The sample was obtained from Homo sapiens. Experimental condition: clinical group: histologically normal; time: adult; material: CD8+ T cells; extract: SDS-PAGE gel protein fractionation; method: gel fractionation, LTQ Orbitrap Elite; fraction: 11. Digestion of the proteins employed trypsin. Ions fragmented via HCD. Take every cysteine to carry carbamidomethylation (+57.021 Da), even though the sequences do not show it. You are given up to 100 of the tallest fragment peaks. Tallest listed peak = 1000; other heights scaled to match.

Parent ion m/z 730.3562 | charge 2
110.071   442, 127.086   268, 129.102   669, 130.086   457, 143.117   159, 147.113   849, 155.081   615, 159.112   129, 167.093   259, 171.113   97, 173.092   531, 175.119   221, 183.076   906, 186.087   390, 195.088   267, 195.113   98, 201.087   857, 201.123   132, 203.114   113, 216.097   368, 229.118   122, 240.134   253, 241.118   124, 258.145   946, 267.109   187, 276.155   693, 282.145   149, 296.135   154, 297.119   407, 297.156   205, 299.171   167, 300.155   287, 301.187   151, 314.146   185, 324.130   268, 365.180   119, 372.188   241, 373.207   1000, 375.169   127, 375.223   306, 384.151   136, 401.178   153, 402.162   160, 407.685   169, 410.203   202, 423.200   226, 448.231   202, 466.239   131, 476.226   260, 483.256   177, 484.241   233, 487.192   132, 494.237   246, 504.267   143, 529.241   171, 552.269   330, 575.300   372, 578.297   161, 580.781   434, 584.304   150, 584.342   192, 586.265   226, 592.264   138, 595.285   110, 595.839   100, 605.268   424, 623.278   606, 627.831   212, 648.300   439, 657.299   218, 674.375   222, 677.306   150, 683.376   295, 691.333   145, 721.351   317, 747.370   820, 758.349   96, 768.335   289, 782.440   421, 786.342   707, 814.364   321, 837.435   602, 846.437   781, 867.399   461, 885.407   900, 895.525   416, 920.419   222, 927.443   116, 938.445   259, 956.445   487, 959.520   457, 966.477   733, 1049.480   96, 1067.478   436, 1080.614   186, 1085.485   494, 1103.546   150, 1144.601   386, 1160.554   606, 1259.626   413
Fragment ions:
147.113 → y_1
276.155 → y_2
375.223 → y_3
504.267 → y_4
575.300 → y_5
674.375 → y_6
837.435 → y_7
966.477 → y_8
1103.546 → y_9
552.269 → y_9++
1160.554 → y_10
580.781 → y_10++
1259.626 → y_11
201.087 → b_2
300.155 → b_3
494.237 → b_5
623.278 → b_6
786.342 → b_7
885.407 → b_8
956.445 → b_9
1085.485 → b_10
657.299 → b_12++
129.102 → y_1-H2O
130.086 → y_1-NH3
258.145 → y_2-H2O
183.076 → b_2-H2O
282.145 → b_3-H2O
476.226 → b_5-H2O
605.268 → b_6-H2O
768.335 → b_7-H2O
867.399 → b_8-H2O
938.445 → b_9-H2O
1067.478 → b_10-H2O
648.300 → b_12-H2O++
173.092 → a_2
466.239 → a_5
595.285 → a_6
758.349 → a_7
721.351 → p-H2O++
143.117 → internal AV-CO
167.093 → internal GH-CO
171.113 → internal AV
195.088 → internal GH
201.123 → internal EV-CO
229.118 → internal EV
267.109 → internal HE
324.130 → internal GHE
423.200 → internal VGHE
487.192 → internal GHEY
529.241 → internal HEYV
110.071 → H immonium
Top candidate: [+42.0106]-SAVGHEYVAEVEK (99%)
PTMs: acetylation on the N-terminus; Precursor mass error: -0.8 ppm; Share of listed intensity explained: 61%; Cleavages seen: 11 of 12; Protein: Hematopoietic lineage cell-specific protein (HCLS1, P14317); Residues: 97-109